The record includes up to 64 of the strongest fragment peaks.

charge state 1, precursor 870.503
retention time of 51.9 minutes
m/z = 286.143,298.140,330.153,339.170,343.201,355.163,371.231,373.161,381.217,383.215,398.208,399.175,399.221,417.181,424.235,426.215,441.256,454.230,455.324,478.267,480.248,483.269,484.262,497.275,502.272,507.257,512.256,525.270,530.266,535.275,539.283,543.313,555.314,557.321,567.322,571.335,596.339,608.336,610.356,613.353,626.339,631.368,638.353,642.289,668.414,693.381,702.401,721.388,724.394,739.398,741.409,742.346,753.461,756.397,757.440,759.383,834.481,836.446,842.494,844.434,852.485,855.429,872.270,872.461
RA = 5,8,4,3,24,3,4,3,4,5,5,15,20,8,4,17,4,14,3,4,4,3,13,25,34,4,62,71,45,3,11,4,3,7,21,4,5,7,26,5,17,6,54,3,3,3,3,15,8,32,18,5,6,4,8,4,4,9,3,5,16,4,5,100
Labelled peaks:
286.143: int EGV
298.140: int PAE
355.163: int PAEG
371.231: int GVLT
399.221: int EGVL
454.230: int PAEGV
497.275: a6
507.257: b6-H2O
525.270: b6
567.322: int PAEGVL
610.356: a7
613.353: y6-H2O
631.368: y6
638.353: b7
702.401: y7
721.388: b8-H2O
739.398: b8
852.485: prec-H2O
Interpretation: APAEGVLTL
Probability: 99%
Could also be: n/a
Modified residues: none
Formula: C39H67N9O13
Theoretical neutral mass: 869.4858 Da
Bond coverage: 5 of 8
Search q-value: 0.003
Measured neutral mass: 869.496 Da
Residues whose order the peaks leave open: A1-P2, E4-V6

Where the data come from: The sample material stems from Homo sapiens. The study asks how interferon-alpha changes the HLA class I peptide repertoire presented by pancreatic beta cells, relevant to type 1 diabetes. This dataset holds the validation arm: HLA-I-bound peptides eluted from untreated primary human islet preparations from two non-diabetic donors, each injected twice. Recorded for this sample: material: pancreatic islets; clinical group: non-diabetic donor; treatment: none (untreated); extract: HLA class I-bound peptides (W6/32 immunoprecipitation). Which protease was used? None; the peptides were measured undigested. These spectra were measured on timsTOF SCP.